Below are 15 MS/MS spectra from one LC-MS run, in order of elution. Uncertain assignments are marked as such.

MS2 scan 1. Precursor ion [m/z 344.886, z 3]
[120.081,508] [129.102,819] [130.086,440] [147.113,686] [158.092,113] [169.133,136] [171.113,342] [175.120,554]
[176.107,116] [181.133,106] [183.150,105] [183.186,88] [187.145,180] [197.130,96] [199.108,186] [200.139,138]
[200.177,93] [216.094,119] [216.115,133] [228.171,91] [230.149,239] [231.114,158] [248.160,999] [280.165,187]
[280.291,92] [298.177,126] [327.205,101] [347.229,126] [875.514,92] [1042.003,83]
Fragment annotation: y2 248.16 | y1-H2O 129.10 | y1 147.11 | Imm-F 120.08 | y1-NH3 130.09 | y2-H2O 230.15 | internal PVT-H2O 280.17 | internal VP-CO 169.13 | internal PVT 298.18 | internal VP 197.13 | a2 200.18 | b2 228.17
Peptide call: KVPVTLFTK
Match confidence: strong, 90%

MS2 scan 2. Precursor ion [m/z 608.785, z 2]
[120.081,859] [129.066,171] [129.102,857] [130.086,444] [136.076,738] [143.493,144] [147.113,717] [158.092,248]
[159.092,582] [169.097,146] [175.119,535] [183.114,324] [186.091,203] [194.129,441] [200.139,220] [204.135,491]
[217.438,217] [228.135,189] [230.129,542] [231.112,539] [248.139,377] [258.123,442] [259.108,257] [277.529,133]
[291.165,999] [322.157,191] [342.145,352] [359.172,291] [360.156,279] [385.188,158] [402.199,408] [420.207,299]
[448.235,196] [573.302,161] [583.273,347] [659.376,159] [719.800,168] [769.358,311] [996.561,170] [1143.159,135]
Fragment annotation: y3 291.17 | Imm-F 120.08 | y1-H2O 129.10 | Imm-Y 136.08 | y1 147.11 | Imm-W 159.09 | y2 204.14 | y1-NH3 130.09 | b2-H2O 258.12 | y4-H2O 402.20 | a2 248.14 | y5 583.27 | y6 769.36 | y4 420.21 | b3-H2O 359.17 | b3-NH3 360.16 | b2-NH3 259.11
Peptide call: QFTAWYESGK
Match confidence: very strong, 99%

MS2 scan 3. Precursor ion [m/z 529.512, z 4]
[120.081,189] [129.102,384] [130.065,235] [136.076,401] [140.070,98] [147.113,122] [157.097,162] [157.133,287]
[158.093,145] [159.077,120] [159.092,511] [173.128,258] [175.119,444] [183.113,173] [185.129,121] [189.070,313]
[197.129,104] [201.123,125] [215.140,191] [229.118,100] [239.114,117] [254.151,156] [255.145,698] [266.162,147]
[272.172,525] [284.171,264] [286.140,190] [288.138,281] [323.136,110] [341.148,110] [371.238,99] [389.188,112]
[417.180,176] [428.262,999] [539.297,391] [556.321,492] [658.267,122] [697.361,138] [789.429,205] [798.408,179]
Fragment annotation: y4 428.26 | y2-NH3 255.15 | y2 272.17 | y5 556.32 | y1 175.12 | Imm-Y 136.08 | y5-NH3 539.30 | internal GV-CO 129.10 | internal SL-CO 173.13 | internal SL-H2O 183.11 | internal GV 157.10 | internal GVP 254.15 | y1-NH3 158.09 | internal SL 201.12 | b11-H2O(2+) 658.27 | internal AS 159.08 | internal HT 239.11 | b3-H2O 341.15 | internal VP 197.13 | y3 371.24
Peptide call: ETQYHTHYDASLLQGVPR
Match confidence: strong, 90%

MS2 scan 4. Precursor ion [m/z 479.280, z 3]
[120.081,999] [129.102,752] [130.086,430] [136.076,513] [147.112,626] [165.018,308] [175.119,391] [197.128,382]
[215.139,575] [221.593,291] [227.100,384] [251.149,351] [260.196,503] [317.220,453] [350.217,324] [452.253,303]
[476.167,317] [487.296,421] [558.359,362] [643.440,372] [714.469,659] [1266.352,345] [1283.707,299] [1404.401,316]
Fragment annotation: y1-H2O 129.10 | y1 147.11 | y3 317.22 | y1-NH3 130.09 | y5 558.36 | b2 251.15 | b3 350.22
Peptide call: HLVLNDSVIQAVK
Match confidence: strong, 90%

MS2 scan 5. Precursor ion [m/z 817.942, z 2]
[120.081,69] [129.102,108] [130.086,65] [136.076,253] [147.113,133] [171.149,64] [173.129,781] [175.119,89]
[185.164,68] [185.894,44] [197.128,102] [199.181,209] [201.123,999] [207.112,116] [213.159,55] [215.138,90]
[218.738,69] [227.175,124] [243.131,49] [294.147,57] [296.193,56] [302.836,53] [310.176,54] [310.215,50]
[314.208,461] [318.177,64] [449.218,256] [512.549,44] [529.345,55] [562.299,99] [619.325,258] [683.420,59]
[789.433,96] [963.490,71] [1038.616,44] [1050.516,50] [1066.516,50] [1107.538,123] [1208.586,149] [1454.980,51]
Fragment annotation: b2 201.12 | a2 173.13 | b3 314.21 | y6 619.33 | y4 449.22 | internal LI-CO 199.18 | y13 1208.59 | y1 147.11 | internal LI 227.18 | y12 1107.54 | y1-H2O 129.10 | internal IT-H2O 197.13 | y5 562.30 | y8 789.43 | internal IT 215.14 | y10 963.49 | internal VL-CO 185.16 | y1-NH3 130.09 | b3-H2O 296.19 | internal VL 213.16 | y11 1050.52
Peptide call: TVLITGSSSGIGLC(cam)AAK
Match confidence: very strong, 99%

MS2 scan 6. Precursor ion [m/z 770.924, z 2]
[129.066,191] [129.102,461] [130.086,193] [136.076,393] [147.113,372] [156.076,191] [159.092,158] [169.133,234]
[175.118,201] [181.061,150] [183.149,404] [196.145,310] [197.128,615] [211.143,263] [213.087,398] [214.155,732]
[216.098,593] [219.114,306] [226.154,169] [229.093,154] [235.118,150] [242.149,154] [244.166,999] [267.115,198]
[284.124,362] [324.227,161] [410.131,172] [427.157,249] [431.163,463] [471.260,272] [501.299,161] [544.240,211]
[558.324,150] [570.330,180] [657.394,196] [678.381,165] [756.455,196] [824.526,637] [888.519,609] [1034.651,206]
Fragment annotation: y2 244.17 | a2 214.16 | internal TGG 216.10 | internal PDAM(ox) 431.16 | y1-H2O 129.10 | y1 147.11 | internal PDA 284.12 | internal PDAM(ox)I 544.24 | y8 756.46 | y7 657.39 | y1-NH3 130.09 | y2-H2O 226.15 | b2 242.15 | y6 558.32
Peptide call: QLPDAM(ox)IVVTGGVPK
Match confidence: strong, 90%

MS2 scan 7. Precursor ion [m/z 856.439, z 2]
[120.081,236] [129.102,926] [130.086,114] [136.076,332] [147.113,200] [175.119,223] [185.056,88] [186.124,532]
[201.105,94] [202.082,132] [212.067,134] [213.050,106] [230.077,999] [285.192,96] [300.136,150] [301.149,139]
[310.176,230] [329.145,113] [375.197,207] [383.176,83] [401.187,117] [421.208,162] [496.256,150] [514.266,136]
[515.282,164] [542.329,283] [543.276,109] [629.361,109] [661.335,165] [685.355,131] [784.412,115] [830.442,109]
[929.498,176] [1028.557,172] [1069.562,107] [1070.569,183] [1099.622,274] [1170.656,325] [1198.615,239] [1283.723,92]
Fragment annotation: b2 230.08 | y1-H2O 129.10 | internal GK 186.12 | Imm-Y 136.08 | y10 1198.62 | Imm-F 120.08 | y2 310.18 | y1 147.11 | internal PMATLF 661.34 | y3-H2O 421.21 | b5-H2O 496.26 | internal PMA 300.14 | a3 301.15 | b5 514.27 | b2-H2O 212.07 | a2 202.08 | y5 685.36 | internal PMAT 401.19 | y1-NH3 130.09 | b3 329.15 | b2-NH3 213.05 | internal VGK 285.19
Peptide call: DNVGKPMATLFVEYK
Match confidence: strong, 90%

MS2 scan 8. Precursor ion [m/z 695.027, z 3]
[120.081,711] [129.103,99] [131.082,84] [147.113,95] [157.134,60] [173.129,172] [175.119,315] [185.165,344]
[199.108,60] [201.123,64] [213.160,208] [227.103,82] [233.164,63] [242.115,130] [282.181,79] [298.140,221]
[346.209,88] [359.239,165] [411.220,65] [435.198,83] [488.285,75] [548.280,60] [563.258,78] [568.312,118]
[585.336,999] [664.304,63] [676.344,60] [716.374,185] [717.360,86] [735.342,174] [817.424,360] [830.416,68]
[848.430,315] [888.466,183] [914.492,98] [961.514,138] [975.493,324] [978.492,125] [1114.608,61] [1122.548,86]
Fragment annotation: y5 585.34 | Imm-F 120.08 | y7 817.42 | y9 975.49 | y1 175.12 | b8 848.43 | internal PAE 298.14 | y6 716.37 | y8 888.47 | y3 359.24 | b9 961.51 | y5-NH3 568.31 | y10 1122.55 | internal PAEH 435.20 | internal PE 227.10 | b3 282.18 | internal PAEHQ 563.26 | y4 488.29 | b8-H2O 830.42 | b4 411.22 | internal PAEHQT 664.30 | b6 676.34 | internal PE-CO 199.11 | b5 548.28
Peptide call: IPAEHQTALFSATMPEAIR
Match confidence: very strong, 99%

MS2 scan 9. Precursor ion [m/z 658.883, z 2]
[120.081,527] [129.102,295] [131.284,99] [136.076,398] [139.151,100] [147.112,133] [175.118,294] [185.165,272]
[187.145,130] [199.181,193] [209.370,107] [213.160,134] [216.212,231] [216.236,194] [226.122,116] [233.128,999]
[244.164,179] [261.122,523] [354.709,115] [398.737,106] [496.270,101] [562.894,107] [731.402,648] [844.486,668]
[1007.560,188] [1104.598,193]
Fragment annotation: y8 844.49 | y7 731.40 | Imm-Y 136.08 | y1 175.12 | a2 185.17 | y10 1104.60 | y9 1007.56 | b2 213.16
Peptide call: IVPYIGGEISLR
Match confidence: strong, 90%

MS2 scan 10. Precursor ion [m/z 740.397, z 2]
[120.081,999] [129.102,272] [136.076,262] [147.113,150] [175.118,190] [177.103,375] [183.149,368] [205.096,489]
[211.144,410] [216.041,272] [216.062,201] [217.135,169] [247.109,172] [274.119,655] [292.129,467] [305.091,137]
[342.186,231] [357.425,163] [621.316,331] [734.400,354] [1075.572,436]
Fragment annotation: Imm-F 120.08 | b3-H2O 274.12 | b2 205.10 | b3 292.13 | y11 1075.57 | internal LP 211.14 | a2 177.10 | internal LP-CO 183.15 | y8 734.40 | y7 621.32 | y1-H2O 129.10 | y1 147.11
Peptide call: GFSLPLMIGGATTSK
Match confidence: strong, 90%

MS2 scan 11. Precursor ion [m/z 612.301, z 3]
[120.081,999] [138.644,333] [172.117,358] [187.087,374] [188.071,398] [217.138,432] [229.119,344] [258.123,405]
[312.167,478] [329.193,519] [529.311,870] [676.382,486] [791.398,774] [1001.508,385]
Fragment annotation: Imm-F 120.08 | y5 529.31 | y7 791.40 | y3 329.19 | y6 676.38 | y3-NH3 312.17 | b2 258.12 | internal LD 229.12
Peptide call: AWQC(cam)GTVQLDFSLPGR
Match confidence: strong, 90%

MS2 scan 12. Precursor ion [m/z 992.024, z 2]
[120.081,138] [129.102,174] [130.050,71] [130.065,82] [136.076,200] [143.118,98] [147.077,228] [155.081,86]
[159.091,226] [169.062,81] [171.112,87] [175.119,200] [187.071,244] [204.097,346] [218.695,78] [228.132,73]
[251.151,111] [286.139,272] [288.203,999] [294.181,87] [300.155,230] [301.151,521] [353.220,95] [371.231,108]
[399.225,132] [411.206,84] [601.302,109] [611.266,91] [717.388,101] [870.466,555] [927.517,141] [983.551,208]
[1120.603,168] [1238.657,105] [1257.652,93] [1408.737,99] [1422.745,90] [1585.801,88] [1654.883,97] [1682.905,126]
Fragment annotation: y2 288.20 | y7 870.47 | b2 187.07 | b3 300.16 | y8 983.55 | Imm-Y 136.08 | y1 175.12 | y9 1120.60 | b4 399.23 | internal LH 251.15 | b6-H2O 601.30 | a4 371.23 | internal GL-CO 143.12 | internal GL 171.11 | b2-H2O 169.06
Peptide call: EGLVYGMLHLPIEQDIR
Match confidence: very strong, 99%

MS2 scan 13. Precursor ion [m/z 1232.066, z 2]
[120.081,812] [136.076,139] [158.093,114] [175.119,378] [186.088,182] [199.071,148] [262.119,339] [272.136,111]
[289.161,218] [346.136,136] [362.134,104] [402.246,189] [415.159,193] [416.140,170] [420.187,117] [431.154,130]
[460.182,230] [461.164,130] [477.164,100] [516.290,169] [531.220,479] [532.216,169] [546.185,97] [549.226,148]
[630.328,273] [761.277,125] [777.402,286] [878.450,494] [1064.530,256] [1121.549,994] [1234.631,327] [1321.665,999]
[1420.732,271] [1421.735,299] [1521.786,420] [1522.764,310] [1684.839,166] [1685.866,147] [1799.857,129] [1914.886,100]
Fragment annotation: y11 1321.67 | y9 1121.55 | Imm-F 120.08 | y7 878.45 | b5-H2O 531.22 | y13 1521.79 | y1 175.12 | internal FN 262.12 | y10 1234.63 | y12 iso1 1421.74 | y6 777.40 | y5 630.33 | y12 1420.73 | y8 1064.53 | b4-H2O 460.18 | y2 289.16 | y3 402.25 | internal NA 186.09 | internal NADD 416.14 | y4 516.29 | y14 1684.84 | b2-H2O 199.07 | b5 549.23 | Imm-Y 136.08 | b3-H2O 346.14 | b4-NH3 461.16 | y15 1799.86 | b7-H2O 761.28 | internal SFNA 420.19 | y1-NH3 158.09 | y2-NH3 272.14 | y16 1914.89
Peptide call: ESFNADDYTVSLGWTFNNLNR
Match confidence: very strong, 99%

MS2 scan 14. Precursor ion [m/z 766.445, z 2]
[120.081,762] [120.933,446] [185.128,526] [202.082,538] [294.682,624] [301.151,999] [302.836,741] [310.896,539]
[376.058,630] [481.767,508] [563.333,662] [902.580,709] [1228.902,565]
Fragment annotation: Imm-F 120.08 | y8 902.58 | y5 563.33 | b2 185.13
Peptide call: LATSEQILLLAFGR
Match confidence: weak, 60%

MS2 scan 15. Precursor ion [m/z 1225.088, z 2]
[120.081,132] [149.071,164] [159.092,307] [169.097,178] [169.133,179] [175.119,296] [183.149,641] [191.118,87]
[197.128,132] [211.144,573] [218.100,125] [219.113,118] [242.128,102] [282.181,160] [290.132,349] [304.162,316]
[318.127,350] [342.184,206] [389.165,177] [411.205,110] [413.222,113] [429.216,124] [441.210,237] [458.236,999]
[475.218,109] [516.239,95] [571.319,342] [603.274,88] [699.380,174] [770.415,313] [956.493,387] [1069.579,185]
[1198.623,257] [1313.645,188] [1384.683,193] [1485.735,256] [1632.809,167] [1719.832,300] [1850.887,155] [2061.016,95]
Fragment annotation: y4 458.24 | internal PI-CO 183.15 | internal PI 211.14 | y8 956.49 | b2 318.13 | a2 290.13 | y5 571.32 | y2 304.16 | y7 770.42 | Imm-W 159.09 | y15 1719.83 | y1 175.12 | y10 1198.62 | y13 1485.74 | y4-NH3 441.21 | internal PIM 342.18 | y12 1384.68 | y11 1313.65 | y9 1069.58 | internal AP 169.10 | b3 389.17 | y6 699.38 | y14 1632.81 | internal API 282.18 | y16 1850.89 | Imm-F 120.08 | internal EIW 429.22 | internal MAPI 413.22 | internal EIW-H2O 411.21 | y18 2061.02
Peptide call: WMAPIMSFTADEIWAQLPGER
Match confidence: very strong, 99%

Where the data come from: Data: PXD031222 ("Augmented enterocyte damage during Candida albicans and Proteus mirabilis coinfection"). The study's record names Candida albicans and Proteus mirabilis HI4320. The study asks why coinfection of enterocytes with Candida albicans and Proteus mirabilis causes more host cell damage than either microbe alone. For proteomics, P. mirabilis was grown in plain cell culture medium (KBM) or in Candida-conditioned KBM (CCM) for 5 h. Bacterial pellets (proteome) and supernatants (secretome) were analysed to compare hemolysin HpmA abundance. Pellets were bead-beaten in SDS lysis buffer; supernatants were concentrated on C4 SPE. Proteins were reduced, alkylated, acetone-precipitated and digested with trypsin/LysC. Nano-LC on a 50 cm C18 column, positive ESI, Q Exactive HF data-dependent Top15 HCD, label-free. Recorded for this sample: strain: HI4320; medium: KBM cell culture medium; treatment: none (unconditioned medium); time: 5 h. The enzyme used for digestion was trypsin. What were the spectra measured on? Q Exactive HF.